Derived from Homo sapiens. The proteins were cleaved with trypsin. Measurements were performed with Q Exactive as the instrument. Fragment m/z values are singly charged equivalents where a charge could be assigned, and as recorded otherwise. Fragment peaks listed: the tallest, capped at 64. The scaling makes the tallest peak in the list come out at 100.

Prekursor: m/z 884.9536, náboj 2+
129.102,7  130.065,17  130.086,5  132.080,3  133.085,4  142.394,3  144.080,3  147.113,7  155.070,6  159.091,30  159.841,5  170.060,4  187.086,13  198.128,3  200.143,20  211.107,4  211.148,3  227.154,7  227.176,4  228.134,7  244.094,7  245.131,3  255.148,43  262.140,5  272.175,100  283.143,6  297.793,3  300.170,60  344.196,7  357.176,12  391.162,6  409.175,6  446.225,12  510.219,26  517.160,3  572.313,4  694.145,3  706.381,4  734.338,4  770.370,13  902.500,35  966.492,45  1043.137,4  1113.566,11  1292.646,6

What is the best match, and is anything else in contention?
  WLLNEFPVFITM(ox)DK [almost certain]

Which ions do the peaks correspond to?
y1 = 147.113; y2 = 262.140; y3 = 409.175; y4 = 510.219; y6 = 770.370; y8 = 966.492; y9 = 1113.566; b2 = 300.170; y1-H2O = 129.102; y1-NH3 = 130.086; y3-H2O = 391.162; y4-CH4SO = 446.225; y6-CH4SO = 706.381; y8-CH4SO = 902.500; y11-CH4SO = 1292.646; a2 = 272.175; internal LL = 227.176; internal LN = 228.134; internal NE = 244.094; internal FPV = 344.196; internal LNE = 357.176; imm W = 159.091

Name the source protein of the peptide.
Contactin-1 (CNTN1, Q12860), residues 172 to 185.

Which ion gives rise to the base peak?
The identity of the m/z 272.175 peak is a2: the first 2 residues (WL), charge 1+, minus CO.